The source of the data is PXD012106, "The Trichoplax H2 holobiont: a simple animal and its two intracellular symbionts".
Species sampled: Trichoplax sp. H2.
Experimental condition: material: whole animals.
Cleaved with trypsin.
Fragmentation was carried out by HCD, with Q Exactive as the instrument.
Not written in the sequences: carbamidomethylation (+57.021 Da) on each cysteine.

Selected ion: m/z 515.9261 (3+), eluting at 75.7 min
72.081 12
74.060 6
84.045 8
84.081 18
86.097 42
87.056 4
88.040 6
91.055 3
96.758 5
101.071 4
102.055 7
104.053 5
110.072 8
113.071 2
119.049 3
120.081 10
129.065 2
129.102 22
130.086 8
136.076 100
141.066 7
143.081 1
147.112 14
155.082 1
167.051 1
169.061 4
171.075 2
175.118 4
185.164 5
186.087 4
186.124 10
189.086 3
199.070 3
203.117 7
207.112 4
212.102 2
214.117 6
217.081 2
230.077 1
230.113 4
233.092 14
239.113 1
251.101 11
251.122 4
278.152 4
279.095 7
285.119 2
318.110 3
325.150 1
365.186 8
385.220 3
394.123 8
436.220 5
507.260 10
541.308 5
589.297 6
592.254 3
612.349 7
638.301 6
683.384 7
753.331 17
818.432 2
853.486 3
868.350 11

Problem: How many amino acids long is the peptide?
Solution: 15 amino acid residues.

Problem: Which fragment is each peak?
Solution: 147.112 [y1], 74.060 [y1++], 385.220 [y3], 541.308 [y5], 612.349 [y6], 683.384 [y7], 853.486 [y9], 186.087 [b2], 129.102 [y1-H2O], 130.086 [y1-NH3], 169.061 [b2-NH3], 129.065 [AG internal], 143.081 [AA internal], 189.086 [DT-CO internal], 199.070 [DT-H2O internal], 212.102 [TQ-H2O internal], 217.081 [DT internal], 230.077 [ND internal], 230.113 [TQ internal], 239.113 [HT internal], 72.081 [Imm-V], 84.045 [Imm-Q-NH3], 84.081 [Imm-K-NH3], 86.097 [Imm-L/I], 87.056 [Imm-N], 88.040 [Imm-D], 101.071 [Imm-Q], 110.072 [Imm-H], 136.076 [Imm-Y]

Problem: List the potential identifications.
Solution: ANDTQYGLAAGVHTK
Conf.: very high, 99%
Alternative assignments: none
Likely also present: YDDMAASMK (2+), giving 278.152 [y2], 365.186 [y3], 394.123 [b3], 436.220 [y4], 507.260 [y5], 638.301 [y6], 753.331 [y7], 868.350 [y8]